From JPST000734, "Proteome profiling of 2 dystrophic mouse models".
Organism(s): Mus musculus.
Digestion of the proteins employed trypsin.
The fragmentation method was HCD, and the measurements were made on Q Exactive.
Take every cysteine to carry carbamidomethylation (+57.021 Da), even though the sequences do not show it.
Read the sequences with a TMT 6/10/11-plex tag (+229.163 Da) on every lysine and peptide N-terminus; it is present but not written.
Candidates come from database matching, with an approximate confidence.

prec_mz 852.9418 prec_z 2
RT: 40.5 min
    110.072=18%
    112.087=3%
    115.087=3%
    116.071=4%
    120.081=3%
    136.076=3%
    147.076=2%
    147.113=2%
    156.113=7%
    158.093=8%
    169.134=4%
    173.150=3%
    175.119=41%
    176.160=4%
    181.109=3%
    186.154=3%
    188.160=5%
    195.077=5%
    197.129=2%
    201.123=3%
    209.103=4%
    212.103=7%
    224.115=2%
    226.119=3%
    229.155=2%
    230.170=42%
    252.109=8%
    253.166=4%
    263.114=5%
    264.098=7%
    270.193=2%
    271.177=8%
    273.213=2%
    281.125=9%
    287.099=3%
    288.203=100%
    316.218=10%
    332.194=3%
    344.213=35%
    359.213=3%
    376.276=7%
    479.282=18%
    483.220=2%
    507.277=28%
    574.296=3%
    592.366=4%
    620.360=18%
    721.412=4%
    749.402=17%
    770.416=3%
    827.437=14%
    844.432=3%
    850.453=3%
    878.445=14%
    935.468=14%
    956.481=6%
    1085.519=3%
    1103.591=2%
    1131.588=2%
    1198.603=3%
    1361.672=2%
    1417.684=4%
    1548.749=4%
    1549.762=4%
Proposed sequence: NYLEEGPVGNDIR
Probability correct: 0.99
Also possible: none
Modifications: only the fixed ones | Precursor error: +0.5 ppm | Explained intensity: 76% | Bond coverage: 9 of 12 | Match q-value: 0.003 | From protein: AMP deaminase 1 (Ampd1, Q3V1D3) | Residues: 702-714 | Organism: Mus musculus | Observed mass: 1703.869 Da | Specificity: one end was not made by the enzyme
Interpreted peaks: immonium R-NH3 (112.087) | immonium Y (136.076) | y1-NH3 (158.093) | internal-PV-CO (169.134) | y1 (175.119) | internal-PV (197.129) | tag ion (230.170) | y2-H2O (270.193) | y2-NH3 (271.177) | internal-GND (287.099) | y2 (288.203) | a1 (316.218) | b1 (344.213) | a2 (479.282) | internal-PVGND (483.220) | b2 (507.277) | y5 (574.296) | a3 (592.366) | b3 (620.360) | a4 (721.412) | b4 (749.402) | y7 (770.416) | y8 (827.437) | prec-NH3++ (844.432) | a5 (850.453) | b5 (878.445) | b6 (935.468) | y9 (956.481) | y10 (1085.519) | a8 (1103.591) | b8 (1131.588) | y11 (1198.603) | y12 (1361.672) | b11 (1417.684)